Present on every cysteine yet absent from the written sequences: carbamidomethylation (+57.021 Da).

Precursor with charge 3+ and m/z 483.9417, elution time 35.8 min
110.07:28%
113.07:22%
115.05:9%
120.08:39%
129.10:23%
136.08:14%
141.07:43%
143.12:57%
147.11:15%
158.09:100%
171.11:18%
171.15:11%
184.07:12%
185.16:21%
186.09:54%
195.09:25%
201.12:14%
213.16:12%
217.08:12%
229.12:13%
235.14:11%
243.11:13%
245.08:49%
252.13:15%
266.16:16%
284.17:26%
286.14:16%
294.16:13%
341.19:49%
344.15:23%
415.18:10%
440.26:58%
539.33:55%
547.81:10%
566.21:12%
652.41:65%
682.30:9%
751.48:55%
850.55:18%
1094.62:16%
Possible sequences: {"NAGIDEVVLVVGHK": "99%"}
Calculated monoisotopic mass: 1448.7987 Da
Mass error: +3.1 ppm
Intensity explained: 83%
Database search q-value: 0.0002
From protein: Bifunctional protein GlmU (glmU, A3DIP9)
Location: 43-56
Protein's organism: Acetivibrio thermocellus
Measured neutral mass: 1448.803 Da
Order not fixed by the main ion series: N1-A2, D5-E6
Marked peaks:
110.07:28% [imm(H)]
113.07:22% [unassigned]
115.05:9% [unassigned]
120.08:39% [unassigned]
129.10:23% [y1-H2O]
136.08:14% [unassigned]
141.07:43% [unassigned]
143.12:57% [int(GI-CO)]
147.11:15% [y1]
158.09:100% [a2]
171.11:18% [int(GI)]
171.15:11% [unassigned]
184.07:12% [unassigned]
185.16:21% [int(VL-CO)]
186.09:54% [b2]
195.09:25% [int(GH)]
201.12:14% [int(ID-CO)]
213.16:12% [int(VL)]
217.08:12% [int(DE-CO)]
229.12:13% [int(ID)]
235.14:11% [unassigned]
243.11:13% [b3]
245.08:49% [int(DE)]
252.13:15% [unassigned]
266.16:16% [y2-H2O]
284.17:26% [y2]
286.14:16% [int(GID)]
294.16:13% [int(VGH)]
341.19:49% [y3]
344.15:23% [int(DEV)]
415.18:10% [int(GIDE)]
440.26:58% [y4]
539.33:55% [y5]
547.81:10% [y10^2]
566.21:12% [unassigned]
652.41:65% [y6]
682.30:9% [b7-NH3]
751.48:55% [y7]
850.55:18% [y8]
1094.62:16% [y10]

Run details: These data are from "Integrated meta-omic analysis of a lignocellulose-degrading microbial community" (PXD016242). For digestion, trypsin was used. Instrument: Q Exactive, HCD.